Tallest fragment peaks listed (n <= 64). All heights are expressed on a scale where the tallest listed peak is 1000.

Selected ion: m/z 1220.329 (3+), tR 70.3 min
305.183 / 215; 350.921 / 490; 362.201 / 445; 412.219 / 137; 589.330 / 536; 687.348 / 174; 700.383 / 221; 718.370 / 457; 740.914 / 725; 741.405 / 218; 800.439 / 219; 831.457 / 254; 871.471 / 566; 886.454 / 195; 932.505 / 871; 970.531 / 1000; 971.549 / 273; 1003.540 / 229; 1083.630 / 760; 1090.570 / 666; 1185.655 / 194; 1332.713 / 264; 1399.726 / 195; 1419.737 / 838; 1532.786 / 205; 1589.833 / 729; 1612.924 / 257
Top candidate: KAMLQDIAVLTGGTVISEEIGLSLESATLENLGSAK (near certain)
Formula: C158H272N40O56S
Monoisotopic mass: 3657.9387 Da
Matched intensity: 83%
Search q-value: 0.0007
Measured neutral mass: 3657.965 Da
Order not shown by the fragments: K1-D6, T11-T14, V15-I20, G21-L22, L24-E25, N31-L32, S34-K36
Identified fragments: b9 (970.531); y9 (932.505); y14 (1419.737); b10 (1083.630); y16 (1589.833); b15-18^2 (740.914); y11 (1090.570); b8 (871.471); y6 (589.330); y7 (718.370); y4 (362.201); y13 (1332.713); y8 (831.457); y10 (1003.540); b14^2 (700.383); b7 (800.439); b15-17^2 (741.405); y3 (305.183); b6 (687.348)

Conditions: Proteins were proteolysed with trypsin. MS instrument: Q Exactive.